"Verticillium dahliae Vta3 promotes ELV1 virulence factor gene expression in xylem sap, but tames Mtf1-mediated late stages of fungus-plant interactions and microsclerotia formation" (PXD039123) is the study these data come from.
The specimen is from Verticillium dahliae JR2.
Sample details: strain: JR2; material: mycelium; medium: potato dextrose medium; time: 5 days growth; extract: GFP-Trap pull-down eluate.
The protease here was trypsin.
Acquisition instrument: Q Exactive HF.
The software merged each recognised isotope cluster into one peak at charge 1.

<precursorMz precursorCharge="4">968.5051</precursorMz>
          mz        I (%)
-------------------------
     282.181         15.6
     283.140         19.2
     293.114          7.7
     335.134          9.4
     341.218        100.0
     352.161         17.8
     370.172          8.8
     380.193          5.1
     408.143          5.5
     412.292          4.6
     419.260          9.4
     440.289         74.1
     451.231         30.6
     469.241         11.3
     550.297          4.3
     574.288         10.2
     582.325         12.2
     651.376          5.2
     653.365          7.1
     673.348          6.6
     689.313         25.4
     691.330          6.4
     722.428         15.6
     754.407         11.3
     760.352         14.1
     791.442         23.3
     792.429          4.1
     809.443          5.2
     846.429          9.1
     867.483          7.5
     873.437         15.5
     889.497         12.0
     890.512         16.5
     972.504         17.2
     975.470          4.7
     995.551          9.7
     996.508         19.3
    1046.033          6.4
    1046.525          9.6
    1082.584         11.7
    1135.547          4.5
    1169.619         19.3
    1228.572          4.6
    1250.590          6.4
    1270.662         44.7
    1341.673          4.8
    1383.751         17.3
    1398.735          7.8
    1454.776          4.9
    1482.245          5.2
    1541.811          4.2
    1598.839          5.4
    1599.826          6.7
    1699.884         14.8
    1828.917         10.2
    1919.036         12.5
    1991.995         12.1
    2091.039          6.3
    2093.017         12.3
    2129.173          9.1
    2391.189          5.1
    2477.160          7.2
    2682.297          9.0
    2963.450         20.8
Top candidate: [Carbamidomethyl]-VAIVPNASVPALYEDALVYETGSAITSSGALTAYSGKK
Probability: 75%
Close rivals: n/a
Measured neutral mass: 3869.991 Da
Matched peaks:
- 419.260: y4
- 582.325: y5
- 653.365: y6
- 754.407: y7
- 867.483: y8
- 995.551: y10
- 1082.584: y11
- 1169.619: y12
- 1270.662: y13
- 1383.751: y14
- 1454.776: y15
- 1541.811: y16
- 1598.839: y17
- 1699.884: y18
- 1828.917: y19
- 1991.995: y20
- 996.508: y20 2+
- 2091.039: y21
- 1046.033: y21 2+
- 2682.297: y26
- 1341.673: y26 2+
- 2963.450: y29
- 1482.245: y29 2+
- 341.218: b3
- 440.289: b4
- 651.376: b6
- 722.428: b7
- 809.443: b8
- 791.442: b8-H2O
- 792.429: b8-NH3
- 890.512: b9-H2O
- 412.292: a4
- 282.181: int PAL
- 283.140: int PNA
- 293.114: int YE
- 370.172: int PNAS
- 408.143: int YED
- 469.241: int PNASV
- 574.288: int PALYE
- 689.313: int PALYED
- 1046.525: y21 2+ isotope